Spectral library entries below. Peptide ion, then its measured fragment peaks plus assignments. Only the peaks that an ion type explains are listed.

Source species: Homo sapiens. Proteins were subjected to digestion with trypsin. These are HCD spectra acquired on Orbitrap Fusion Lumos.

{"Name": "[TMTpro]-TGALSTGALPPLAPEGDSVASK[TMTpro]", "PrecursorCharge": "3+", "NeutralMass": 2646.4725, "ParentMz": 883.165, "peak_list": [[1076.625, 9999, "b(9)"], [786.433, 8289, "y(13)(2+)"], [963.541, 7092, "b(8)"], [1193.631, 6119, "y(9)"], [451.319, 5314, "y(1)"], [379.233, 3331, "ALPP internal"], [609.388, 2616, "y(3)"], [538.351, 2466, "y(2)"], [1571.856, 2117, "y(13)"], [647.404, 1865, "b(4)"], [305.214, 1584, "cleaved tag"], [892.505, 1579, "b(7)"], [308.196, 1503, "LPP internal"], [597.319, 1411, "y(9)(2+)"], [1264.665, 1088, "y(10)"], [795.488, 1079, "y(5)"], [534.320, 1024, "b(3)"], [734.436, 973, "b(5)"], [1048.630, 924, "a(9)"], [935.547, 885, "a(8)"], [1474.802, 712, "y(12)"], [967.534, 709, "y(7)"]]}
Chance of being right: 99%

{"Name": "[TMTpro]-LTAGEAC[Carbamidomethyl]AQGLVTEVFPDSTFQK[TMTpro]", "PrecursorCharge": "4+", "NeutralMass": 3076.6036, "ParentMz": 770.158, "peak_list": [[451.319, 9999, "y(1)"], [579.378, 7940, "y(2)"], [847.483, 6458, "b(6)"], [1126.604, 6366, "y(7)"], [776.446, 6018, "b(5)"], [726.445, 4215, "y(3)"], [120.080, 3468, "imm(F)"], [563.806, 3188, "y(7)(2+)"], [590.382, 3117, "b(3)"], [305.214, 2958, "cleaved tag"], [1007.513, 2938, "b(7)"], [330.165, 2422, "VTE internal"], [647.404, 2385, "b(4)"], [1078.551, 2351, "b(8)"], [562.351, 2228, "y(2)-NH3"], [1273.672, 1834, "y(8)"], [418.298, 1697, "b(1)"], [827.493, 1642, "y(4)"], [914.525, 1576, "y(5)"], [637.842, 1529, "y(8)(2+) M+1"], [637.340, 1486, "y(8)(2+)"], [519.346, 1446, "b(2)"], [1029.551, 1354, "y(6)"], [1206.609, 1221, "b(9)"]]}
Chance of being right: 99%

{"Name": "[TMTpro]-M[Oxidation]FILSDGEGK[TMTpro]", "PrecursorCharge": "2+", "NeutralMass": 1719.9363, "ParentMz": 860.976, "peak_list": [[694.404, 9999, "y(4)"], [828.975, 6692, "prec-CH4SO(2+)"], [451.319, 5114, "y(1)"], [508.340, 5093, "y(2)"], [897.465, 4961, "y(6) M+1"], [896.463, 4957, "y(6)"], [305.214, 4676, "cleaved tag"], [1009.546, 4258, "y(7)"], [648.403, 4126, "b(3)-CH4SO"], [963.545, 3454, "b(6)-CH4SO"], [761.486, 3303, "b(4)-CH4SO"], [452.248, 3144, "b(1)"], [535.318, 3129, "b(2)-CH4SO"], [809.430, 2995, "y(5)"], [712.401, 2959, "b(3)"], [677.378, 2513, "y(4)-NH3"], [599.317, 2510, "b(2)"], [1027.543, 1693, "b(6)"], [1122.628, 1536, "y(8)"], [825.484, 1306, "b(4)"], [1269.697, 1268, "y(9)"]]}
Chance of being right: 99%

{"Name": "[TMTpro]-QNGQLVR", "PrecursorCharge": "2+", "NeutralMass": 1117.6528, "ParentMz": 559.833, "peak_list": [[732.395, 9999, "b(4)"], [175.119, 9740, "y(1)"], [845.479, 8220, "b(5)"], [551.320, 4229, "prec-NH3(2+)"], [433.273, 3851, "b(1)"], [944.545, 3389, "b(6)"], [686.393, 2550, "y(6)"], [604.337, 2086, "b(3)"], [257.160, 2043, "y(2)-NH3"], [550.829, 1993, "prec-H2O(2+)"], [547.316, 1607, "b(2)"], [305.214, 1600, "cleaved tag"], [274.187, 1545, "y(2)"], [572.350, 1531, "y(5)"], [669.366, 1348, "y(6)-NH3"], [370.244, 1345, "y(3)-NH3"], [704.401, 1332, "a(4)"], [413.214, 1325, "NGQL internal"], [158.092, 1118, "y(1)-NH3"], [817.483, 1027, "a(5)"], [828.452, 946, "b(5)-NH3"], [300.130, 910, "NGQ internal"], [387.271, 673, "y(3)"], [715.370, 556, "b(4)-NH3"], [112.087, 532, "imm(R-NH3)"]]}
Chance of being right: 99%

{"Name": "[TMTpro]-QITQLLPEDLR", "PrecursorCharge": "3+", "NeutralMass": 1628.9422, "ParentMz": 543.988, "peak_list": [[629.324, 9999, "y(5)"], [775.462, 5400, "b(4)"], [288.203, 4008, "y(2)"], [546.356, 3859, "b(2)"], [433.272, 3557, "b(1)"], [888.546, 2367, "b(5)"], [742.408, 2086, "y(6)"], [315.166, 1698, "y(5)(2+)"], [855.492, 1520, "y(7)"], [647.404, 1297, "b(3)"], [629.393, 1276, "b(3)-H2O"], [983.550, 775, "y(8)"], [757.451, 523, "b(4)-H2O"], [212.103, 512, "TQ-H2O internal"], [403.229, 506, "y(3)"], [175.119, 497, "y(1)"], [230.113, 484, "TQ internal"], [342.129, 477, "PED internal"], [532.272, 397, "y(4)"], [612.298, 369, "y(5)-NH3"], [1001.630, 352, "b(6)"], [518.362, 339, "a(2)"], [747.467, 315, "a(4)"], [966.524, 292, "y(8)-NH3"], [305.214, 228, "cleaved tag"], [860.552, 203, "a(5)"], [455.213, 175, "LPED internal"], [229.118, 174, "DL internal"], [371.707, 155, "y(6)(2+)"], [405.278, 148, "a(1)"]]}
Chance of being right: 99%

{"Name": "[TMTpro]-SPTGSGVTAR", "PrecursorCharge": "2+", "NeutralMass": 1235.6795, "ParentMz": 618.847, "peak_list": [[845.446, 9999, "y(9)"], [392.246, 6896, "b(1)"], [175.118, 3421, "y(1)"], [791.421, 3318, "b(6)"], [609.841, 2946, "prec-H2O(2+)"], [890.489, 2314, "b(7)"], [330.177, 1291, "y(3)-NH3"], [364.251, 1248, "a(1)"], [991.536, 1150, "b(8)"], [828.422, 996, "y(9)-NH3"], [734.400, 824, "b(5)"], [305.214, 769, "cleaved tag"], [590.345, 697, "b(3)"], [862.496, 666, "a(7)"], [827.436, 609, "y(9)-H2O"], [158.092, 531, "y(1)-NH3"], [647.343, 456, "y(7)"], [503.293, 435, "y(5)"], [1044.562, 420, "b(9)-H2O"], [246.156, 415, "y(2)"], [499.250, 414, "PTGSGV internal"], [229.129, 387, "y(2)-NH3"], [748.392, 366, "y(8)"]]}
Chance of being right: 99%